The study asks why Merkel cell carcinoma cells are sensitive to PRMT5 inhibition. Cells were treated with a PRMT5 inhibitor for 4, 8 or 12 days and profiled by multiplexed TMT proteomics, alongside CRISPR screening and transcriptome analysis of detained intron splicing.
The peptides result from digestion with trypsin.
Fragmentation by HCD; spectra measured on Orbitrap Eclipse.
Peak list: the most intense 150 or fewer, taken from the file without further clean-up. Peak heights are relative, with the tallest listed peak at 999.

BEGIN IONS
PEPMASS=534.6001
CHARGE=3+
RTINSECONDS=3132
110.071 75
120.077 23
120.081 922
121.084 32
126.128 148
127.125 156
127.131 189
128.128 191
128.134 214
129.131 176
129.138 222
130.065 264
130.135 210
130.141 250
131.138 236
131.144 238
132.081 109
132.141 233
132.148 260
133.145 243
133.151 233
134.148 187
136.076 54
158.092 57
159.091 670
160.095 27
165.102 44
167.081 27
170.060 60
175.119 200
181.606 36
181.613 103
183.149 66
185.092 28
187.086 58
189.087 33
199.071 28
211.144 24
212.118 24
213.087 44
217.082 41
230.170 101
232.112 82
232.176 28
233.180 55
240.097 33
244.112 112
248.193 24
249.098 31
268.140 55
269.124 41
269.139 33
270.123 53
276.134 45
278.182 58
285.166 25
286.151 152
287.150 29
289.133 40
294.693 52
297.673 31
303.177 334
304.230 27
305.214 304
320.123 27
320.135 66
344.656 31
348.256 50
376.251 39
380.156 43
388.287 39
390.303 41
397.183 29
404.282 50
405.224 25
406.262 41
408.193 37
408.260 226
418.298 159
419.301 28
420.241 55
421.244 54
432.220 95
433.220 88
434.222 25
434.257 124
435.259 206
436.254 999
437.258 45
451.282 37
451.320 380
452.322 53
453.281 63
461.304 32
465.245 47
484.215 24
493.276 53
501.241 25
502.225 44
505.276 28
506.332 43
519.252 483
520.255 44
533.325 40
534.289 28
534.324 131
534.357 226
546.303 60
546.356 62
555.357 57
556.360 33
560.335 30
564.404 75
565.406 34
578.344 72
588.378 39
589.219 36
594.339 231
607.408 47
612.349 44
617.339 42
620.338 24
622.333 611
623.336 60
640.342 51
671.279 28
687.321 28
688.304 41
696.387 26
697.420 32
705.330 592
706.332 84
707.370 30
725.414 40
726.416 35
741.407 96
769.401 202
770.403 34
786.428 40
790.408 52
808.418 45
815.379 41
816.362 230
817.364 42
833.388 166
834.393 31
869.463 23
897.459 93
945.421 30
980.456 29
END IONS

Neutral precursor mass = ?
Mass (neutral) 1600.778 Da, computed as (m/z − 1.00728) × 3.

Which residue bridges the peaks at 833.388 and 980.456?
Observed difference: 147.068. Matching residue: phenylalanine (F). Residue mass: 147.068.

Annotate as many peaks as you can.
b1 = 436.254, imm(F) = 120.081, imm(W) = 159.091, b2 = 622.333, y5 = 705.330, y4 = 519.252, y2 = 303.177, cleaved tag = 305.214, tag reporter = 132.148, tag reporter = 130.141, tag reporter = 133.145, tag reporter = 131.144, tag reporter = 131.138, tag reporter = 133.151, tag reporter = 132.141, a2 = 594.339, y6-17 = 816.362, a1 = 408.260, tag reporter = 129.138, tag reporter = 128.134, tag reporter = 130.135, b3 = 769.401, y1 = 175.119, tag reporter = 128.128, tag reporter = 127.131, tag reporter = 134.148, tag reporter = 129.131, y6 = 833.388, tag reporter = 127.125, y2-17 = 286.151, tag reporter = 126.128, a3 = 741.407, y3 = 432.220, b4 = 897.459, y5 iso1 = 706.332, b2 iso1 = 623.336, y1-17 = 158.092, b1 iso1 = 437.258, int. FQ = 276.134, y4 iso1 = 520.255, y4-17 = 502.225, y6-17 iso1 = 817.364, y5-17 = 688.304, y6-18 = 815.379, int. SE = 217.082, y6-18^2 = 408.193, b3 iso1 = 770.403, int. SE-28 = 189.087, imm(F) iso1 = 121.084, y5-17^2 = 344.656, y6 iso1 = 834.393, y7 = 980.456, y5-18 = 687.321, int. SE-18 = 199.071, imm(W) iso1 = 160.095, y2-18 = 285.166, y4-18 = 501.241, a4 = 869.463

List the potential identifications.
(tmtpro)-MWFQWSEQR (0.99)

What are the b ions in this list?
b1, b2, b3 and b4.

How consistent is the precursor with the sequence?
Theoretical m/z 534.6000; mass error +0.2 ppm.

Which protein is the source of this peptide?
Surfeit locus protein 4 (SURF4, O15260), residues 44 to 52.

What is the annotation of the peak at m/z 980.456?
m/z 980.456 is labelled y7, which refers to the last 7 residues (FQWSEQR), charge 1+.